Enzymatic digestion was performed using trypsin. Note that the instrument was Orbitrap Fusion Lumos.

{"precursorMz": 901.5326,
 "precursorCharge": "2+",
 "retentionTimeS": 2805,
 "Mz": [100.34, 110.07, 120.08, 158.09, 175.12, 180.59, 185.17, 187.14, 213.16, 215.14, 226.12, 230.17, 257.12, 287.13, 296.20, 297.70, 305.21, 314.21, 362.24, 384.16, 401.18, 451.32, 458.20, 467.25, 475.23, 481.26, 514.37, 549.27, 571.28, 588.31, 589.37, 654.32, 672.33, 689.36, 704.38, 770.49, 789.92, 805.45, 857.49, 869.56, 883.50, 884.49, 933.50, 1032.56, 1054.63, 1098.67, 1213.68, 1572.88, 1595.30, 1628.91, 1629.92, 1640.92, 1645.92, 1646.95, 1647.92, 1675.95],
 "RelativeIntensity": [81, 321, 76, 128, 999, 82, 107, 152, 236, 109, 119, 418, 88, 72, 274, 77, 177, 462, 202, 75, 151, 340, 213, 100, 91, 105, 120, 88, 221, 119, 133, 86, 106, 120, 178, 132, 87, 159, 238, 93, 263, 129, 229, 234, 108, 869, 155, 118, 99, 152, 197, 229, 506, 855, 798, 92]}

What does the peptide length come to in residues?
It has 13 residues.

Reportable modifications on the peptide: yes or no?
Yes, modified as follows: a TMTpro tag on the N-terminus.

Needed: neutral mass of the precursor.
The neutral mass is 1801.051 Da, from (m/z − 1.00728) × 2.

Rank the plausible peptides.
(tmtpro)-GLNDTQVQQLLLR [confident]

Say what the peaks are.
158.09  y(1)-NH3
175.12  y(1)
305.21  tag ion
362.24  b(1)
514.37  y(4)
589.37  b(3)
704.38  b(4)
770.49  y(6)
805.45  b(5)
869.56  y(7)
933.50  b(6)
1032.56  b(7)
1098.67  y(9)
1213.68  y(10)

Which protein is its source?
Brefeldin A-inhibited guanine nucleotide-exchange protein 3 (Arfgef3, Q3UGY8), residues 445 to 457.

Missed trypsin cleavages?
Zero.

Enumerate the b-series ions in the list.
b1, b3, b4, b5, b6 and b7.

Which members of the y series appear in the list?
y1, y4, y6, y7, y9 and y10.